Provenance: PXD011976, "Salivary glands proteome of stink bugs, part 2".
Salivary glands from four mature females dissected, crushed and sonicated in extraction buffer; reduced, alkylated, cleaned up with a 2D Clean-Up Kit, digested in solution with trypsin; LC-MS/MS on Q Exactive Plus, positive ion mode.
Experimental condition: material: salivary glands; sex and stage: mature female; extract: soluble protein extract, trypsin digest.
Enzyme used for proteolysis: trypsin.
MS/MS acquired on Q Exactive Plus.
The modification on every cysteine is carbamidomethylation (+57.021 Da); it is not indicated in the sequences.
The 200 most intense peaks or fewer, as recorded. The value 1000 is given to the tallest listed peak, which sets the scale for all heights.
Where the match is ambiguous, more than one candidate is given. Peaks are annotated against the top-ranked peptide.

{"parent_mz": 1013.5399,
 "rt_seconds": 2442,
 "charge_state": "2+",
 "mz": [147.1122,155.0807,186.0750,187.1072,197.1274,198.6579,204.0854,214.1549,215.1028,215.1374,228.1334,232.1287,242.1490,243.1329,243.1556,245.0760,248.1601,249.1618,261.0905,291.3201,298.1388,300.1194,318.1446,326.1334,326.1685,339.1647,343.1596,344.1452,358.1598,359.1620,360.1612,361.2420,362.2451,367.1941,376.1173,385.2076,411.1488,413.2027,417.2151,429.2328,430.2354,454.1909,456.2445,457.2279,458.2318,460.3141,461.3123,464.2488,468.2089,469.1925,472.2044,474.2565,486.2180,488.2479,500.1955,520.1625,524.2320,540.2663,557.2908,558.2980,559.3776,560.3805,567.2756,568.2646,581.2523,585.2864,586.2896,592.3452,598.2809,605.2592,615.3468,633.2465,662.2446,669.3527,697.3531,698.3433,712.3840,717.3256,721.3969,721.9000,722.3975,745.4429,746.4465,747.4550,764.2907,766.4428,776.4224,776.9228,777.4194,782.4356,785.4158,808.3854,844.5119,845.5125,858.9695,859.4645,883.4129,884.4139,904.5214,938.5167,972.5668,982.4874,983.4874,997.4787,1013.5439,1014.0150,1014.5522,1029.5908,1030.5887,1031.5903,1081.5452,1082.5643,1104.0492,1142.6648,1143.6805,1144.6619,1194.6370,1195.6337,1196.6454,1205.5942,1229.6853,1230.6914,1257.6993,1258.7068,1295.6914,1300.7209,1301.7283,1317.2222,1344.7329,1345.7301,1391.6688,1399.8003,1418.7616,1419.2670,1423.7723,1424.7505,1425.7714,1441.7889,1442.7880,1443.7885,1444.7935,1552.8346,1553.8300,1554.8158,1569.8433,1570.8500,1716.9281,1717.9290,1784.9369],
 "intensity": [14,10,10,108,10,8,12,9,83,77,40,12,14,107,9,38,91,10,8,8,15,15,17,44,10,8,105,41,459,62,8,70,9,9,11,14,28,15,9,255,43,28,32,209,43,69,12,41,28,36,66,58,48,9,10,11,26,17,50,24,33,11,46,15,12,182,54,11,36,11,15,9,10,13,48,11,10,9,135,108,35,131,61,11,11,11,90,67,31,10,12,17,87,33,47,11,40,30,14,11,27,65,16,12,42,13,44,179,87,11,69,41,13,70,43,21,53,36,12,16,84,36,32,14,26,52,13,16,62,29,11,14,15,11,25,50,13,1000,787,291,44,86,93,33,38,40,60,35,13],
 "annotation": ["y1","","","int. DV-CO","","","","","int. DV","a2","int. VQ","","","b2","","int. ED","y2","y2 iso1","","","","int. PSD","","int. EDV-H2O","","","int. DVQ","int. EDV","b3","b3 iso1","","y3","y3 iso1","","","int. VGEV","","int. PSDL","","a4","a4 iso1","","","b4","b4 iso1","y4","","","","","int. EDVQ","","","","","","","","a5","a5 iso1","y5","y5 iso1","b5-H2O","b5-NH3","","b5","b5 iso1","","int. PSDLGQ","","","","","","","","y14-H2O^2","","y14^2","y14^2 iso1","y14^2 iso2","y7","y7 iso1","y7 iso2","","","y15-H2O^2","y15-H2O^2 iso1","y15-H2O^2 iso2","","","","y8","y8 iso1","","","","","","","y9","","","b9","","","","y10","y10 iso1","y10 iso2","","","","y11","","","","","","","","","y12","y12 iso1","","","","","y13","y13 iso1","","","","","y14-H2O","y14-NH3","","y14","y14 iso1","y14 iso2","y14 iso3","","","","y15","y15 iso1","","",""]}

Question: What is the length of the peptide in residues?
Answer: Length: 19 residues.

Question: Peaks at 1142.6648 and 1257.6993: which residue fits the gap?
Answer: The peaks are 115.0345 apart, matching aspartate (D) with residue mass 115.0269.

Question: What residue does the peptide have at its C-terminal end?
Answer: Lysine, i.e. K.

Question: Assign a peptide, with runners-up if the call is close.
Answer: LEDVQPSDLGQVGEVVITK
Match confidence: firm
Alternatives: none found

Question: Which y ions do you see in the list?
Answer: y1, y2, y3, y4, y5, y7, y8, y9, y10, y11, y12, y13, y14 and y15.

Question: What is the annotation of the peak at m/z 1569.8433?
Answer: The signal at m/z 1569.8433 corresponds to y15, namely the last 15 residues (QPSDLGQVGEVVITK), charge 1+.

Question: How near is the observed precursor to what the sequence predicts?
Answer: Calc. m/z 1013.5388, error +1.1 ppm.